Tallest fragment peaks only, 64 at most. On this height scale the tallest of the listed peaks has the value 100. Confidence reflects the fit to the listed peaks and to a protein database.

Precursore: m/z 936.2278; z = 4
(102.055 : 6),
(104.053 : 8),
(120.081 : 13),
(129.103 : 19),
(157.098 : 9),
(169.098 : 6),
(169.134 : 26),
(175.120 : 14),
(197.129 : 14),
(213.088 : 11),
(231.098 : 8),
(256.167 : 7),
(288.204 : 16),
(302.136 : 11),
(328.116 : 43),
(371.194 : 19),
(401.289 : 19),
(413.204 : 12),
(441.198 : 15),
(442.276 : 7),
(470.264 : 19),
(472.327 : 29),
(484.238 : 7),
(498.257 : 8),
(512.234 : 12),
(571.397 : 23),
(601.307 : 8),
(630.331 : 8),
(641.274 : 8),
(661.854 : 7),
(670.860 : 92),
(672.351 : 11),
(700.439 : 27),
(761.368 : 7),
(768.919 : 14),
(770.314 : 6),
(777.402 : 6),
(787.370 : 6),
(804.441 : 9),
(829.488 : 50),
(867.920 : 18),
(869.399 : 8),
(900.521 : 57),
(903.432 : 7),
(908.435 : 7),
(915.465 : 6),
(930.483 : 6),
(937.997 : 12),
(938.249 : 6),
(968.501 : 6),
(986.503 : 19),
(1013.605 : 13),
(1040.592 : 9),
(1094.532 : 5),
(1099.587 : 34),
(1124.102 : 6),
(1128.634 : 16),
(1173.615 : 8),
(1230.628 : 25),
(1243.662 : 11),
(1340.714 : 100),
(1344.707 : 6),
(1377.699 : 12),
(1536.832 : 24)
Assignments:
  175.120 y1
  288.204 y2
  401.289 y3
  472.327 y4
  571.397 y5
  700.439 y6
  829.488 y7
  900.521 y8
  1013.605 y9
  1128.634 y10
  1243.662 y11
  1340.714 y12
  670.860 y12^2
  1536.832 y14
  768.919 y14^2
  804.441 y15^2
  157.098 b2
  256.167 b3
  371.194 b4
  470.264 b5
  601.307 b6
  787.370 b8
  915.465 b9
  986.503 b10
  1099.587 b11
  1230.628 b12
  1377.699 b13
  867.920 b17^2
  903.432 b18^2
  661.854 y12-H2O^2
  968.501 b10-H2O
  1094.532 b22-H2O^2
  129.103 a2
  169.098 int(AP)
  169.134 int(PV-CO)
  197.129 int(PV)
  213.088 int(PD)
  231.098 int(TE)
  302.136 int(TEA)
  328.116 int(PDD)
  441.198 int(PDDL)
  512.234 int(PDDLA)
  102.055 imm E
  104.053 imm M
  120.081 imm F
Interpretation: GVVDVMADKALMFGENGAVTEAPVPDDLAEEVAILR
Assignment confidence: secure, 99%
Modifications: none
Theoretical neutral mass: 3740.8641 Da
Error: +4.8 ppm
Intensity explained: 86%
Protein: Elongation factor G (DVU_0881, Q72DP8)
Residues: 172-207
Protein's organism: Nitratidesulfovibrio vulgaris
Neutral mass: 3740.882 Da

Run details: Species listed for the study: Nitratidesulfovibrio vulgaris str. Hildenborough and Methanococcus maripaludis S2. Stationary-phase cells pelleted, washed, sonicated in Tris; 100 µg protein reduced, alkylated and trypsin-digested by protein aggregation capture; peptides analysed by EASY nanoLC1000 with Orbitrap Exploris 480 MS/MS, label-free. Sample conditions: material: whole cells; medium: CCMA medium, anaerobic, 37 °C; time: stationary phase. enzyme=trypsin. Note that the data were acquired on Orbitrap Exploris 480 with HCD fragmentation.